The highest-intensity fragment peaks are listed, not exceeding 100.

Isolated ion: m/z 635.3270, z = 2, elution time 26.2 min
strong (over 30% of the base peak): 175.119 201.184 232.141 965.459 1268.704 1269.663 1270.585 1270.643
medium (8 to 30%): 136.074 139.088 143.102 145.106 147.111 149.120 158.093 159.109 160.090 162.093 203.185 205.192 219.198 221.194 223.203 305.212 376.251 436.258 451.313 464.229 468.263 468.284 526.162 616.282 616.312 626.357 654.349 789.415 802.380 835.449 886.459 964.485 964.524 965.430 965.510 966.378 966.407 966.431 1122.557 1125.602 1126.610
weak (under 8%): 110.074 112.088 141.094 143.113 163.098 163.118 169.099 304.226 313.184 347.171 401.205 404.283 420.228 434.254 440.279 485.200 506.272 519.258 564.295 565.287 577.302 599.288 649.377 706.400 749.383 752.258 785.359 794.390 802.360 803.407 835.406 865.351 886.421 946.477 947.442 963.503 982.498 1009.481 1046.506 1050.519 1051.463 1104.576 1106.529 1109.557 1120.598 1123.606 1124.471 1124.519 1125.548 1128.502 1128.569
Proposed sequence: (itraq8)-YWPTADGR
How sure: near certain
Modifications: an iTRAQ 8-plex tag on the N-terminus
Elemental formula: C51[13C]7H84N15[15N]O16
Matched intensity: 22%
Backbone bonds with an ion: 6 of 7
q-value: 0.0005
Source protein: PABS domain-containing protein (SMS, A0ABI7VXD0)
Location: 233-240
Observed mass: 1268.639 Da
Assigned peaks: immonium R-NH3 at 112.088, immonium Y at 136.074, y1-NH3 at 158.093, y1 at 175.119, y2 at 232.141, y3 at 347.171, a1 at 440.279, b1 at 468.284, y5 at 519.258, y6-NH3 at 599.288, y6 at 616.312, a2 at 626.357, b2 at 654.349, y7-NH3 at 785.359, y7 at 802.380, precursor at 1269.663

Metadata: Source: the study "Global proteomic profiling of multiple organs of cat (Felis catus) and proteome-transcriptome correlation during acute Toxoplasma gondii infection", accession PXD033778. Sample from Felis catus. Conditions of this sample: time: 7 days post-infection. The peptides come from proteins digested with trypsin. Acquired on TripleTOF 5600.